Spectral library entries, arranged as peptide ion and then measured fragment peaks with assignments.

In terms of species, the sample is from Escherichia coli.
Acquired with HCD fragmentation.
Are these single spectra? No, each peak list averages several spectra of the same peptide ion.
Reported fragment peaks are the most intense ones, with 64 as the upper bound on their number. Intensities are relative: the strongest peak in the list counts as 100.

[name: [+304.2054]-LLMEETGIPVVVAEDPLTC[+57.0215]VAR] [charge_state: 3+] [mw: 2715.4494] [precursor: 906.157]
(816.444 100%) = y7
(197.129 94%) = int. PV
(169.134 72%) = int. PV-CO
(1078.577 51%) = b7
(296.198 48%) = int. PVV
(1191.662 37%) = b8
(418.296 36%) = b1
(531.381 29%) = b2
(1060.533 23%)
(1131.553 22%) = y10
(175.120 18%) = y1
(662.422 17%) = b3
(1230.622 16%) = y11
(791.467 15%) = b4
(219.194 12%)
(201.184 12%)
(920.508 12%) = b5
(102.056 12%) = immonium E
(1525.816 11%) = y14
(451.318 11%)
(171.150 10%) = int. VV-CO
(305.211 10%) = intact tag
(530.787 10%)
(199.145 9%) = int. VV
(395.268 8%) = int. PVVV
(932.474 8%)
(1329.689 8%) = y12
(171.113 8%) = int. GI
(606.307 8%) = y5
(1021.557 8%) = b6
(1163.669 8%) = a8
(145.101 7%)
(143.119 7%) = int. GI-CO
(143.101 7%)
(246.158 6%) = y2
(183.150 6%) = int. IP-CO
(104.054 6%) = immonium M
(502.277 6%)
(505.259 6%) = y4
(147.109 6%)
(139.087 5%)
(259.094 5%) = int. EE
(213.088 5%) = int. DP
(201.088 5%) = int. AE
(211.145 5%) = int. IP
(268.203 4%)
(367.273 4%)
(141.103 4%)
(324.121 4%) = int. EDP-H2O
(316.115 4%) = int. AED
(223.202 4%)
(799.419 4%) = y7-NH3
(203.184 4%)
(205.191 4%)
(149.117 4%)
(312.193 4%) = int. PLT
(342.131 4%) = int. EDP
(141.094 4%)
(390.301 4%) = a1
(145.110 4%)
(1034.551 3%)
(195.077 3%)
(719.390 3%) = y6
(408.725 3%) = y7^2+
Posterior probability: 0.99

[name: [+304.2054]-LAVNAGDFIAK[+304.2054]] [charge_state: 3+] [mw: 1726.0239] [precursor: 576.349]
(522.356 100%) = y2
(451.318 86%) = y1
(945.535 64%) = b7
(219.195 62%)
(201.184 61%)
(418.296 55%) = b1
(489.334 55%) = b2
(259.095 54%)
(440.281 36%)
(588.405 35%) = b3
(305.211 33%) = intact tag
(104.054 31%)
(131.090 30%)
(166.103 30%)
(702.448 28%) = b4
(191.122 27%)
(145.101 26%)
(183.075 23%)
(162.096 23%)
(159.093 22%)
(205.192 22%)
(143.101 22%)
(136.077 21%)
(147.109 20%)
(110.072 20%)
(102.056 19%)
(505.330 19%) = y2-NH3
(406.259 18%)
(203.185 18%)
(223.202 17%)
(635.442 17%) = y3
(261.102 16%)
(221.196 16%)
(145.111 15%)
(149.117 15%)
(163.112 15%)
(388.248 15%)
(387.246 15%)
(101.072 14%)
(323.220 14%)
(139.087 14%)
(205.102 14%)
(103.055 13%)
(141.104 13%)
(376.250 13%)
(130.066 12%)
(233.133 12%)
(203.122 11%)
(852.446 11%)
(161.112 11%)
(434.254 11%)
(186.089 11%)
(233.166 10%)
(129.103 10%)
(244.094 10%) = int. AGD
(141.094 10%)
(150.059 10%)
(215.122 10%)
(581.324 10%)
(188.112 9%)
(175.120 9%)
(636.362 9%)
(154.049 8%)
(688.341 8%)
Posterior probability: 0.99

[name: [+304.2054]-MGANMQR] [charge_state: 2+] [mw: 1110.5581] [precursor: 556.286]
(166.102 100%)
(807.363 63%)
(163.099 60%)
(175.120 48%) = y1
(201.184 40%)
(676.321 27%) = y6
(219.194 23%)
(160.088 21%)
(969.465 20%)
(104.053 17%) = immonium M
(145.101 17%)
(165.118 16%)
(436.251 16%) = b1
(205.191 14%)
(143.100 13%)
(203.184 12%)
(147.109 12%)
(893.379 12%)
(163.111 12%)
(305.210 12%) = intact tag
(162.095 12%)
(323.221 11%)
(158.093 11%) = y1-NH3
(139.087 10%)
(286.151 9%) = y2-NH3
(157.098 9%)
(223.202 9%)
(187.108 8%)
(101.072 8%) = immonium Q
(158.081 8%)
(965.451 7%)
(967.455 7%)
(141.093 7%)
(149.117 7%)
(498.758 7%)
(493.273 7%) = b2
(564.309 7%) = b3
(159.105 6%)
(141.103 6%)
(447.193 6%)
(145.110 6%)
(110.072 6%)
(172.107 6%)
(243.108 6%)
(221.195 6%)
(161.111 5%)
(963.453 5%)
(806.504 5%)
(619.299 5%) = y5
(679.349 5%)
(374.151 5%)
(260.108 5%)
(408.257 5%) = a1
(269.124 5%)
(548.262 5%) = y4
(176.113 5%)
(531.233 4%) = y4-NH3
(275.089 4%)
(165.098 4%)
(951.439 4%)
(790.336 4%)
(451.318 4%)
(195.129 4%)
(143.110 4%)
Posterior probability: 0.99

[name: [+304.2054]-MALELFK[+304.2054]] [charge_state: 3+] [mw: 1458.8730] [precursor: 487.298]
(507.292 100%) = b2
(451.319 89%) = y1
(436.254 85%) = b1
(749.421 71%) = b4
(598.390 52%) = y2
(102.056 49%) = immonium E
(620.378 46%) = b3
(201.185 45%)
(219.195 37%)
(305.212 20%) = intact tag
(143.101 18%)
(205.192 15%)
(166.103 13%)
(223.203 13%)
(145.101 13%)
(153.109 13%)
(215.141 12%) = int. LE-CO
(145.111 12%)
(721.424 12%) = a4
(233.167 11%)
(592.380 11%) = a3
(408.260 11%) = a1
(147.110 11%)
(479.298 10%) = a2
(203.185 10%)
(711.474 10%) = y3
(149.118 10%)
(103.055 10%)
(139.088 10%)
(243.136 9%) = int. LE
(299.699 9%) = y2^2+
(129.104 9%)
(104.054 7%) = immonium M
(136.077 7%)
(141.094 7%)
(215.122 7%)
(862.518 7%)
(141.104 7%)
(130.087 7%)
(221.196 6%)
(175.120 6%)
(157.135 6%)
(438.253 6%)
(380.203 5%)
(506.293 5%)
(197.130 5%)
(450.319 5%)
(233.134 5%)
(580.310 5%)
(161.112 4%)
(435.254 4%)
(766.420 4%)
(163.112 4%)
(259.095 4%)
(130.051 4%)
(165.119 4%)
(651.386 4%)
(163.100 3%)
(507.371 2%)
(863.509 2%)
(271.180 2%)
(767.414 2%)
(254.149 2%)
(619.376 2%)
Posterior probability: 0.99

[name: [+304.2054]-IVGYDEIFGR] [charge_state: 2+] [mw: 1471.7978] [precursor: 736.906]
(110.072 100%)
(201.185 58%)
(418.297 47%) = b1
(259.095 38%)
(219.195 35%)
(1168.609 34%)
(305.212 32%) = intact tag
(175.120 31%) = y1
(136.077 31%) = immonium Y
(1055.524 29%) = y9
(433.272 28%)
(145.101 26%)
(147.109 24%)
(621.340 23%) = y5
(166.103 23%)
(323.222 23%)
(169.135 19%)
(143.101 18%)
(139.088 18%)
(451.321 18%)
(141.104 17%)
(197.130 17%)
(956.448 16%) = y8
(149.118 16%)
(205.192 16%)
(163.112 14%)
(145.111 13%)
(141.094 12%)
(203.185 12%)
(221.196 12%)
(440.285 12%)
(223.202 11%)
(159.093 11%)
(624.369 11%)
(101.072 11%)
(285.668 10%)
(517.368 10%) = b2
(163.099 10%)
(102.056 10%) = immonium E
(390.303 10%) = a1
(304.230 10%)
(165.119 10%)
(492.297 10%) = y4
(570.334 9%)
(158.094 9%) = y1-NH3
(255.088 9%)
(557.328 9%)
(161.112 9%)
(157.098 8%)
(245.078 8%)
(362.185 8%) = y3-NH3
(404.282 8%)
(671.414 7%)
(261.103 7%)
(129.104 7%)
(219.152 7%)
(159.105 7%)
(511.330 7%)
(127.088 7%)
(249.053 6%)
(143.111 6%)
(1254.616 6%)
(104.054 6%)
(272.173 6%)
Posterior probability: 0.99

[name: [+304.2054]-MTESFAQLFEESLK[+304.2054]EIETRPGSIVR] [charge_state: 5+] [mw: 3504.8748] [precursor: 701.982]
(166.103 100%)
(765.435 98%) = y17^3+
(259.095 90%)
(451.319 83%)
(201.185 77%)
(175.120 71%) = y1
(735.370 70%) = b4-H2O
(219.195 70%)
(436.254 64%) = b1
(753.379 62%) = b4
(159.093 51%)
(102.056 50%) = immonium E
(803.129 50%) = y18^3+
(101.072 50%) = immonium Q
(136.077 50%)
(900.455 46%) = b5
(716.409 45%) = y16^3+
(305.212 43%) = intact tag
(666.346 43%) = b3
(200.104 41%)
(110.073 38%)
(673.728 35%) = y15^3+ 13C
(145.101 32%)
(104.054 32%) = immonium M
(840.479 30%)
(261.102 28%)
(443.274 28%) = y8^2+
(971.488 28%) = b6
(564.334 28%) = y10^2+
(1099.547 27%) = b7
(147.110 27%)
(630.377 26%) = y14^3+
(673.395 26%) = y15^3+
(840.800 25%)
(628.384 24%) = y6
(103.055 24%)
(519.290 23%) = b2-H2O
(141.104 23%)
(323.221 22%)
(628.857 21%) = y11^2+
(143.101 21%)
(537.306 21%) = b2
(441.725 20%)
(223.202 19%)
(869.492 19%) = y20^3+
(203.185 19%)
(277.120 19%)
(882.434 19%) = b5-H2O
(197.131 19%)
(710.398 19%)
(207.114 18%)
(845.808 18%) = y19^3+
(163.112 18%)
(214.157 18%)
(840.133 17%)
(300.121 17%)
(139.088 17%)
(145.111 16%)
(213.089 16%)
(205.192 15%)
(233.167 15%)
(221.196 15%)
(564.408 15%)
(255.087 14%)
Posterior probability: 0.99